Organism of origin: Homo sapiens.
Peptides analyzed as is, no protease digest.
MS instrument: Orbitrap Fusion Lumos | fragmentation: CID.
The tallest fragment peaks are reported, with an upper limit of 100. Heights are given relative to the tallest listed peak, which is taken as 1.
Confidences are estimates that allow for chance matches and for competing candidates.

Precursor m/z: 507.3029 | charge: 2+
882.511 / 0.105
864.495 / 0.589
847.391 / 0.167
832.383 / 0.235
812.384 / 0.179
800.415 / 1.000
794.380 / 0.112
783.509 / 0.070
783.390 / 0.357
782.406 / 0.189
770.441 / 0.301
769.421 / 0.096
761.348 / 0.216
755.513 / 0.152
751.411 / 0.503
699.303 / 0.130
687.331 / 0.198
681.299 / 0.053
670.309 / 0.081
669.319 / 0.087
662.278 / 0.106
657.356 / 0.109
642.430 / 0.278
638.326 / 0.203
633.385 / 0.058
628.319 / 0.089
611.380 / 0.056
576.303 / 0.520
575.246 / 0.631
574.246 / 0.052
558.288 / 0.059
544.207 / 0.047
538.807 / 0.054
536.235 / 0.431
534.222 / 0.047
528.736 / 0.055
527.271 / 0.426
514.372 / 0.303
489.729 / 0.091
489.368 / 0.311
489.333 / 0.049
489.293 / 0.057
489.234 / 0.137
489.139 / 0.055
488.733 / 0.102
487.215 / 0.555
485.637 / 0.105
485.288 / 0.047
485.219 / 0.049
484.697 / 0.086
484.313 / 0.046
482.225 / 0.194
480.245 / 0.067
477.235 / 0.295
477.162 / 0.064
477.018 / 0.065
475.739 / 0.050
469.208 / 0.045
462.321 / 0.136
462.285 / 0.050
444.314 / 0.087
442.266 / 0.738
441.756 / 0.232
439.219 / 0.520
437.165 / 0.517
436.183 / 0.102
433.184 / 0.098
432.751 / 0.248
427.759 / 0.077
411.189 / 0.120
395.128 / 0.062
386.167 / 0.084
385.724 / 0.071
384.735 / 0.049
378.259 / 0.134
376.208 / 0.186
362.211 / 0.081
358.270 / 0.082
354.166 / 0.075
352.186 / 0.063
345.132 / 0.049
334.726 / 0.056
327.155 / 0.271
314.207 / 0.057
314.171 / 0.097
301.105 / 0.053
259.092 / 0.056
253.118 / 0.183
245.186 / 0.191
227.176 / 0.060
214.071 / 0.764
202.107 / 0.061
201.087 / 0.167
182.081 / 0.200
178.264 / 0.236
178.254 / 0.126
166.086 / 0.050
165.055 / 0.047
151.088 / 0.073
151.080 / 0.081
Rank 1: EELGARILI, probability 99%
Mods: none
Calculated monoisotopic mass: 1012.5917 Da
Intensity explained: 22%
Backbone bonds with an ion: 6 of 8
Precursor neutral mass: 1012.591 Da
Order taken from the database: G4-A5
Assigned peaks: 864.495 b8-H2O | 751.411 b7-H2O | 514.372 y4 | 642.430 y6 | 432.751 b8-H2O++ | 441.756 b8++ | 638.326 b6-H2O | 482.225 b5-H2O | 245.186 y2 | 376.208 b7-H2O++ | 755.513 y7 | 378.259 y7++ | 411.189 b4-H2O | 882.511 b8 | 769.421 b7 | 358.270 y3 | 354.166 b3-H2O | 227.176 y2-H2O | 259.092 b2
Further peaks fit a co-eluting peptide: SEPNFSVAY, charge 2, m/z 507.23; its peaks: 182.081 y1 | 253.118 y2 | 352.186 y3 | 439.219 y4 | 575.246 b5 | 662.278 b6 | 761.348 b7 | 832.383 b8